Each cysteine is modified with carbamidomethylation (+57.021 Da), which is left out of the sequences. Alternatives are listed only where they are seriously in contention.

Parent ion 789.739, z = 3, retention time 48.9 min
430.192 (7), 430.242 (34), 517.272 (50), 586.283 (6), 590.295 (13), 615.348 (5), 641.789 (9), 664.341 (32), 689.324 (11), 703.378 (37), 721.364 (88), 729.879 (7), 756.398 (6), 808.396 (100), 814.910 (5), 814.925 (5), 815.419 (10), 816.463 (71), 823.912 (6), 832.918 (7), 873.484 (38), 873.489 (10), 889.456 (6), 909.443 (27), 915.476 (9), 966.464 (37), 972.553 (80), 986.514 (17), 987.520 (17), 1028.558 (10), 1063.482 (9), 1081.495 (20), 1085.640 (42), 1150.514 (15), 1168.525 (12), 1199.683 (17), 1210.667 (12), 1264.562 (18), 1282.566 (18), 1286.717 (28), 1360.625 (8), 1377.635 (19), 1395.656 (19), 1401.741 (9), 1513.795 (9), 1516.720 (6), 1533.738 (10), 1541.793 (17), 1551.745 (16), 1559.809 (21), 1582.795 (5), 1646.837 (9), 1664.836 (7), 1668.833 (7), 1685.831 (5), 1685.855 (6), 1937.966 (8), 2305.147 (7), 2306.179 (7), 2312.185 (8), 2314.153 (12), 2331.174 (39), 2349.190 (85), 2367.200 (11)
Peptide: KFENALIGVINSDGTSGFSPASR
Reliability: 0.50
Runners-up: KFENALIGVLNSDGTSGFSPASR - 0.50
These differ only by I and L, which have the same mass.
Peak assignments, assuming the first:
  430.192 int. INSD
  430.242 y4
  517.272 y5
  590.295 b5
  641.789 y13^2
  664.341 y6
  689.324 y14-H2O^2
  703.378 b6
  721.364 y7
  729.879 b14^2
  808.396 y8
  814.925 b16-H2O^2
  815.419 b16-NH3^2
  816.463 b7
  832.918 y17^2
  873.484 b8
  889.456 y18^2
  909.443 y9
  966.464 y10
  972.553 b9
  1063.482 y11-H2O
  1081.495 y11
  1085.640 b10
  1150.514 y12-H2O
  1168.525 y12
  1199.683 b11
  1264.562 y13-H2O
  1282.566 y13
  1286.717 b12
  1377.635 y14-H2O
  1395.656 y14
  1401.741 b13
  1533.738 y16-H2O
  1541.793 b15-H2O
  1551.745 y16
  1559.809 b15
  1646.837 b16
  1664.836 y17
  1685.855 b17-H2O
  1937.966 b19
  2367.200 p

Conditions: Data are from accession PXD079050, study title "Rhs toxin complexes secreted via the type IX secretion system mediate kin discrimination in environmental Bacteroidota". Species: Chryseobacterium nematophagum. Overnight culture supernatants were filtered and proteins precipitated with TCA, then digested with trypsin by FASP. Peptides were run by nanoLC on a C18 Aurora column coupled to a timsTOF HT in DDA-PASEF mode. Recorded for this sample: material: culture supernatant (secreted proteins); genotype: wild type; time: overnight culture; extract: TCA precipitation. The digest was prepared with trypsin. Acquisition was done on timsTOF HT.